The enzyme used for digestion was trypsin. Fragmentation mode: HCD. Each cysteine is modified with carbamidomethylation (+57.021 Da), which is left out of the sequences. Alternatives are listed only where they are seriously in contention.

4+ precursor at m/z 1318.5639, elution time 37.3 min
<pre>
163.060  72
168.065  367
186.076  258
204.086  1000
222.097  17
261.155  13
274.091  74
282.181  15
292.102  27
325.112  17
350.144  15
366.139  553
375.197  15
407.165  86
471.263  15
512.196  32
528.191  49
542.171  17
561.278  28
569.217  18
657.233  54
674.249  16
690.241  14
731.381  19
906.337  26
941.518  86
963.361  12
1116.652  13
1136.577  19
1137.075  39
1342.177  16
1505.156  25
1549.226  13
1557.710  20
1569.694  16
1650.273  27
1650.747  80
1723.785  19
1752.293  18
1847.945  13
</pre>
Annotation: no assignments
Best match: unknown
Precursor neutral mass: 5270.226 Da